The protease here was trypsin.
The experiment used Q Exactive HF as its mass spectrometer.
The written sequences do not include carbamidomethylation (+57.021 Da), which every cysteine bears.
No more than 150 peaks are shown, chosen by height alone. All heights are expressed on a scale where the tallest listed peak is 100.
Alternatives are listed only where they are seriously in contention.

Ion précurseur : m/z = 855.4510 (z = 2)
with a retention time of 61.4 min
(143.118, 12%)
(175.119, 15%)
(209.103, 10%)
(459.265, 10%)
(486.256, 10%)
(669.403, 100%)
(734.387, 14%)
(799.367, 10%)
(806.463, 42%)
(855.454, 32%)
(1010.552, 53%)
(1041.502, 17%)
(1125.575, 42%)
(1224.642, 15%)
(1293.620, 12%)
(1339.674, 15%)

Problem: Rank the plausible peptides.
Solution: IEKDVDGFHPLNIGR
Assignment confidence: 99%

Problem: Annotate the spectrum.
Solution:
175.119,y1
459.265,y4
669.403,y6
806.463,y7
1010.552,y9
1125.575,y10
1224.642,y11
1339.674,y12
734.387,y13²⁺
486.256,b4
1041.502,b9
855.454,parent²⁺

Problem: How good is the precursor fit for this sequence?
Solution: -1.3 ppm, based on a calculated m/z of 855.4521.

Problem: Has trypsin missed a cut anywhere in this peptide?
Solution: Missed cleavages: 1; C-terminal to K3.

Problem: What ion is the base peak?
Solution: m/z 669.403 is due to y6, that is, the last 6 residues (PLNIGR), charge 1+.